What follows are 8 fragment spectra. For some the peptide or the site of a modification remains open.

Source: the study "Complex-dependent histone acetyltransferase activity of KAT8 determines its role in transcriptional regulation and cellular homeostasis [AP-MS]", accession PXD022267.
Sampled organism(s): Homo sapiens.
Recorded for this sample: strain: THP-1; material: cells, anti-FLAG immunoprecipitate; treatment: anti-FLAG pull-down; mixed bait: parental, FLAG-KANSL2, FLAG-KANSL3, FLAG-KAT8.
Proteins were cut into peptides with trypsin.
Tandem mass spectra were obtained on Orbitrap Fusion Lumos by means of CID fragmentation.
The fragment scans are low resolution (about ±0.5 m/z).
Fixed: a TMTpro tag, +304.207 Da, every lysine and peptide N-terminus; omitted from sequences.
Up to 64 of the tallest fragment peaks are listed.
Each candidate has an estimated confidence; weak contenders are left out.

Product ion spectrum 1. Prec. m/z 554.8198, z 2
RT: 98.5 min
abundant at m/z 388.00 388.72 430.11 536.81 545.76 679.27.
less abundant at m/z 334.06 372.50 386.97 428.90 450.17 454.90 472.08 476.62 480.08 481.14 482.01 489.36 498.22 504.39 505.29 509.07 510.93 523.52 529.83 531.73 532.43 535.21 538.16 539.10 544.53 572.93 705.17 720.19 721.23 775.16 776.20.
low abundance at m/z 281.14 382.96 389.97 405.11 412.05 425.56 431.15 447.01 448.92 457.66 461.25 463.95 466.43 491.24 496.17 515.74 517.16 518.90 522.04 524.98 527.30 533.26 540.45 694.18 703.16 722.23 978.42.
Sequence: NIFPSNL, less likely / NIFPSNI, less likely / NLFPSNL, less likely
Identified fragments (best match):
430.11,y(4)
532.43,b(2)
679.27,b(3)
412.05,y(4)-H2O
504.39,a(2)
545.76,p-H2O^2
431.15,y(4) isotope
533.26,b(2) isotope

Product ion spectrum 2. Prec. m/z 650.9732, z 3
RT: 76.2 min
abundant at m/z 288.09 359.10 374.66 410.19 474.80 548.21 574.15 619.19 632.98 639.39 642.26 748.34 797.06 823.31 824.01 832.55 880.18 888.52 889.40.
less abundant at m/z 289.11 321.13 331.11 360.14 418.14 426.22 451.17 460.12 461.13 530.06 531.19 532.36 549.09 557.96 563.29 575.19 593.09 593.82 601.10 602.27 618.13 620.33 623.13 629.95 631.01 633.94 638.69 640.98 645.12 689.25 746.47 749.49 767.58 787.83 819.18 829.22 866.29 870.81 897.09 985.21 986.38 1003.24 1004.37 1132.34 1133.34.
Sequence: GSVAEAEDC[Trioxidation]YNTALR, highly likely
Matched intensity: 53%
Identified fragments:
288.09,y(2)
359.10,y(3)
460.12,y(4)
574.15,y(5)
1003.24,y(8)
1132.34,y(9)
602.27,y(10)^2
548.21,b(3)
619.19,b(4)
748.34,b(5)
474.80,b(7)^2
532.36,b(8)^2
689.25,b(10)^2
746.47,b(11)^2
797.06,b(12)^2
832.55,b(13)^2
889.40,b(14)^2
787.83,b(12)-H2O^2
823.31,b(13)-H2O^2
645.12,p-H2O^3
549.09,b(3) isotope
575.19,y(5) isotope
620.33,b(4) isotope
749.49,b(5) isotope
1004.37,y(8) isotope

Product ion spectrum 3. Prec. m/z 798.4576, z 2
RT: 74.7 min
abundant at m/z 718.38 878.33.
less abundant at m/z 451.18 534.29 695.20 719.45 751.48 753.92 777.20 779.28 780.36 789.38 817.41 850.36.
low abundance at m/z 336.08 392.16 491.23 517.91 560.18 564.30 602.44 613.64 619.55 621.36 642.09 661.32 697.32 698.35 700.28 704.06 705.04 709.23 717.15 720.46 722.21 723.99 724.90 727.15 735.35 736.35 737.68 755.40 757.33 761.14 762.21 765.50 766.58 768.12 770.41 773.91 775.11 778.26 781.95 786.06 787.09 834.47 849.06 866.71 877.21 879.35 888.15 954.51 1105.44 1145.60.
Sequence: SVC[Trioxidation]HVPGLK, highly likely
Matched intensity: 61%
Identified fragments:
451.18,y(1)
621.36,y(3)
718.38,y(4)
817.41,y(5)
954.51,y(6)
1105.44,y(7)
392.16,b(1)
491.23,b(2)
642.09,b(3)
779.28,b(4)
878.33,b(5)
1145.60,b(8)
850.36,a(5)
789.38,p-H2O^2
719.45,y(4) isotope
879.35,b(5) isotope

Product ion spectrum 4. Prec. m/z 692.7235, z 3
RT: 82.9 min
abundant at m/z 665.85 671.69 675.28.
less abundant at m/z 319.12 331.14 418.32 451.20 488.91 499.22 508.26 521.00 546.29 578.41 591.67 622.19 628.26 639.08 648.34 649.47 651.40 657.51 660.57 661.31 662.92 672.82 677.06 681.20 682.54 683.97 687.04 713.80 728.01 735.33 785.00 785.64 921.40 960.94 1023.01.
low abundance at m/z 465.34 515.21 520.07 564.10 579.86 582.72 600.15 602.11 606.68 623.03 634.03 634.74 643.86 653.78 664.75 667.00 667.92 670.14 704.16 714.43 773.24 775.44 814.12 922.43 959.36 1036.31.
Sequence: LPIM[Oxidation]HQDWLNGK, almost certain
Matched intensity: 42% | Specificity: one end was not made by the enzyme
Identified fragments:
451.20,y(1)
508.26,y(2)
622.19,y(3)
735.33,y(4)
921.40,y(5)
582.72,y(7)^2
651.40,y(8)^2
418.32,b(1)
515.21,b(2)
628.26,b(3)
775.44,b(4)
521.00,b(6)^2
578.41,b(7)^2
671.69,b(8)^2
728.01,b(9)^2
785.00,b(10)^2
687.04,p-H2O^3
623.03,y(3) isotope
922.43,y(5) isotope

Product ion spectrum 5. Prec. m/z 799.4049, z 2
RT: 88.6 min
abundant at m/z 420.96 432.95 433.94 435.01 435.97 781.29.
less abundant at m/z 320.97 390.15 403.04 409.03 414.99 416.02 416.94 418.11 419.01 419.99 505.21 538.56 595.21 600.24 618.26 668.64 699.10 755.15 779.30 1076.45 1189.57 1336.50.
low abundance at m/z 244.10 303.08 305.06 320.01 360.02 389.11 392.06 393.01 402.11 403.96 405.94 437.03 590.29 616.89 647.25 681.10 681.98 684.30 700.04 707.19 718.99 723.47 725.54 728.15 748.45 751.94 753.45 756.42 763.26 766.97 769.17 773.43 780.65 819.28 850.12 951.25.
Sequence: DQVTAQEIFQD, highly likely
Matched intensity: 12% | Specificity: one end was not made by the enzyme
Identified fragments:
409.03,y(3)
779.30,y(6)
419.99,b(1)
647.25,b(3)
819.28,b(5)
1076.45,b(7)
1189.57,b(8)
1336.50,b(9)
244.10,y(2)-H2O
505.21,y(4)-NH3

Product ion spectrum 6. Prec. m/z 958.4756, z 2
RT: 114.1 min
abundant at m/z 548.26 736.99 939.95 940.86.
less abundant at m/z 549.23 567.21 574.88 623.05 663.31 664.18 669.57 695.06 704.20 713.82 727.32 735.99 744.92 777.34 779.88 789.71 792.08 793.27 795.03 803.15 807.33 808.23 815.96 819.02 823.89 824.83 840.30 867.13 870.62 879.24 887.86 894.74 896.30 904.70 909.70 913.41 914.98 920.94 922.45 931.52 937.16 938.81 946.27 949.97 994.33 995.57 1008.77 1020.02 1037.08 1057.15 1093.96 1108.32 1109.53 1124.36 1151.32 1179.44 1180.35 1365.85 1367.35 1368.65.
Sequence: GGFQNR[Methyl]GGGSGGGGNYR, about even
Identified fragments:
663.31,y(7)-NH3
548.26,y(5)-H2O or b(3)-H2O
664.18,y(7)-NH3 isotope

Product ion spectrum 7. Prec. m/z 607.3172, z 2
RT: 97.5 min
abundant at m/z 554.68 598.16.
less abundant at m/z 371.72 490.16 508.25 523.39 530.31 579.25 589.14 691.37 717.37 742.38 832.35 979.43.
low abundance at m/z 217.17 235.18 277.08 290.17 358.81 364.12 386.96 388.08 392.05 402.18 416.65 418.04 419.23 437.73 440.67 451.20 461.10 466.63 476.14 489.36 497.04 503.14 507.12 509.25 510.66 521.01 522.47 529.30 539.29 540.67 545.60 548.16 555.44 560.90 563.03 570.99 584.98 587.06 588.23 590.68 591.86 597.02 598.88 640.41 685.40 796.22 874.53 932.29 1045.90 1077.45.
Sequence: LGLEDFES, about even
Identified fragments:
235.18,y(2)
497.04,y(4)
418.04,b(1)
588.23,b(3)
717.37,b(4)
832.35,b(5)
979.43,b(6)
598.16,p-H2O^2

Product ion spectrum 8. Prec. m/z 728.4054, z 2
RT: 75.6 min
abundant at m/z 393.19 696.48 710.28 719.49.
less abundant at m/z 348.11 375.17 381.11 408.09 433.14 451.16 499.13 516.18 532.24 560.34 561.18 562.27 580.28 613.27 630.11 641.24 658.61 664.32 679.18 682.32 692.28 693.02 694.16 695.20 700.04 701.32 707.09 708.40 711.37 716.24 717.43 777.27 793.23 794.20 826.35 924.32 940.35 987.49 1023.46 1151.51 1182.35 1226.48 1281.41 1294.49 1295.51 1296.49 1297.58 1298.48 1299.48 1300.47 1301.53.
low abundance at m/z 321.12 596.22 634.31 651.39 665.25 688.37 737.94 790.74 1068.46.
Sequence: QVFFNGANVR, almost certain
Matched intensity: 24% | Specificity: one end was not made by the enzyme
Identified fragments:
516.18,y(5)
630.11,y(6)
777.27,y(7)
924.32,y(8)
1023.46,y(9)
433.14,b(1)
532.24,b(2)
679.18,b(3)
826.35,b(4)
940.35,b(5)
1068.46,b(7)
499.13,y(5)-NH3
613.27,y(6)-NH3
651.39,a(3)
719.49,p-H2O^2